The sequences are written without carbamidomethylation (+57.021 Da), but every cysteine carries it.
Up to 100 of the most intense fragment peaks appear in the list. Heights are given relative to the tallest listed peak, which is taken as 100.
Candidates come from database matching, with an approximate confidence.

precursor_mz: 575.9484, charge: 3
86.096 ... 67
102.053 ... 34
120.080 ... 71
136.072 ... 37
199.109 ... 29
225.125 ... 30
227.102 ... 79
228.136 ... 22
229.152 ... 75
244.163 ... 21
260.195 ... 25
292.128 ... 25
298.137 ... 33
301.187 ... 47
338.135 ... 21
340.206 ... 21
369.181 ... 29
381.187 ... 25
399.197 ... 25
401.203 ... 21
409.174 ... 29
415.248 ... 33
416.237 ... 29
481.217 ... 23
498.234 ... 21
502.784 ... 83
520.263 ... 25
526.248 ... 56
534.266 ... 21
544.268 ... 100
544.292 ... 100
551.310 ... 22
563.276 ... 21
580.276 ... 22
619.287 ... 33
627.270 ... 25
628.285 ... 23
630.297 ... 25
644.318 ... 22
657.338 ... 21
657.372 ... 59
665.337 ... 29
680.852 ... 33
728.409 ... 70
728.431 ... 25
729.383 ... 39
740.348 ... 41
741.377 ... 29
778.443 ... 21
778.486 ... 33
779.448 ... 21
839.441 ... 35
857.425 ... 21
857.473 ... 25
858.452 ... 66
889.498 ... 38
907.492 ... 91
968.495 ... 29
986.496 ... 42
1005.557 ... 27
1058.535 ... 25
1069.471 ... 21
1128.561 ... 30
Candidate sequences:
1. ELEPEAAEEALENGPK | 90%
Chemical formula: C73H116N18O30; Calculated mass: 1724.8105 Da; Mass error: +7.5 ppm; From protein: Golgi resident protein GCP60 (ACBD3, Q9H3P7); Location: 348-363; Taxon: Homo sapiens; Neutral mass: 1724.823 Da
Peak labels:
L/I immonium: 86.096
b2-H2O+: 225.125
y2+: 244.163
PEA internal: 298.137
y3+: 301.187
y10-H2O++: 520.263
y5+: 544.268
b7+: 740.348
y8-H2O+: 839.441
y8+: 857.425
y9+: 986.496
b10+: 1069.471
y11+: 1128.561

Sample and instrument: Biological source: Homo sapiens. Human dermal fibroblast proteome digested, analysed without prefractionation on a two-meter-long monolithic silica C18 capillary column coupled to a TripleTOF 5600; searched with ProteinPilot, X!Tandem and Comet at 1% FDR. The digestion used trypsin. Run on TripleTOF 5600.